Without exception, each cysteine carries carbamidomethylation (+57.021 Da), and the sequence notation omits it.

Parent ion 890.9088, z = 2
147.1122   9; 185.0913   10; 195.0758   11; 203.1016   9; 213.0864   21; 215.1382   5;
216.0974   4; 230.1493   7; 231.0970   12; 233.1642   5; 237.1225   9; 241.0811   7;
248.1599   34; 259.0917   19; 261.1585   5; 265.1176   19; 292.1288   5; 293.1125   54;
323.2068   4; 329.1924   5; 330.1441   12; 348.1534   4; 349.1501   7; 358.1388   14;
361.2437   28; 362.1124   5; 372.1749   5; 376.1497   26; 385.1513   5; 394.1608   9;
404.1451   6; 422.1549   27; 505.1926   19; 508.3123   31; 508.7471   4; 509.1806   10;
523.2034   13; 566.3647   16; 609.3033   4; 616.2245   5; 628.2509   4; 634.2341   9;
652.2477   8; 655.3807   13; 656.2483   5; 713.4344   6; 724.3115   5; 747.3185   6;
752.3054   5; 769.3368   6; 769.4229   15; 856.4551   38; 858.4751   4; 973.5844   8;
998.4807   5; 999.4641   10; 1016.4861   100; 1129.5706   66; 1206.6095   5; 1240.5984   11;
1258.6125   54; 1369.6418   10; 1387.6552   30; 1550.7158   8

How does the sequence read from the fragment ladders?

Since the precursor at m/z 890.9088 has charge 2+, its neutral mass is 1779.803 Da.

y ladder from the C-terminus, baseline water + proton = 19.018:
y1 147.1122: +128.0944 = K
y2 248.1599: +101.0477 = T
y3 361.2437: +113.0838 = L/I
y4 508.3123: +147.0686 = F
y5 655.3807: +147.0684 = F
y6 769.4229: +114.0422 = N
y7 856.4551: +87.0322 = S
y8 1016.4861: +160.0310 = C(+57.02)
y9 1129.5706: +113.0845 = L/I
y10 1258.6125: +129.0419 = E
y11 1387.6552: +129.0427 = E
y12 1550.7158: +163.0606 = Y
Going from the last y ion to the whole peptide (MH+): 230.09 = a gap consistent with E + T, or M + V

b ladder, starting at 1.007 for a proton, read from the N-terminus:
b2 231.0970: +230.0897 = a gap consistent with E + T, or M + V
b3 394.1608: +163.0638 = Y
b4 523.2034: +129.0426 = E
b5 652.2477: +129.0443 = E

Together the steps give [230.0897 Da]YEELCSNFFLTK, with each open stretch written as its mass. Read L as L or I.

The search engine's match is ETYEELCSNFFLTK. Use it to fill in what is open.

The gap of 230.0897 is ET, calculated 230.090.
Peptide mass: 1779.803 Da (calculated).

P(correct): 99%
Explained peaks: y(1) at 147.1122, a(2) at 203.1016, b(2)-H2O at 213.0864, int. LT at 215.1382, y(2)-H2O at 230.1493, b(2) at 231.0970, int. FL-CO at 233.1642, int. TY-CO at 237.1225, int. EE-H2O at 241.0811, y(2) at 248.1599, int. EE at 259.0917, int. FL at 261.1585, int. TY at 265.1176, int. YE at 293.1125, int. SNF at 349.1501, y(3) at 361.2437, int. CSN at 362.1124, int. EEL at 372.1749, b(3)-H2O at 376.1497, b(3) at 394.1608, int. YEE-H2O at 404.1451, int. YEE at 422.1549, b(4)-H2O at 505.1926, y(4) at 508.3123, y(8)^2+ at 508.7471, int. CSNF at 509.1806, b(4) at 523.2034, b(5)-H2O at 634.2341, b(5) at 652.2477, y(5) at 655.3807, b(6)-H2O at 747.3185, y(6) at 769.4229, y(7) at 856.4551, y(8)-H2O at 998.4807, y(8)-NH3 at 999.4641, y(8) at 1016.4861, y(9) at 1129.5706, y(10)-H2O at 1240.5984, y(10) at 1258.6125, y(11)-H2O at 1369.6418, y(11) at 1387.6552, y(12) at 1550.7158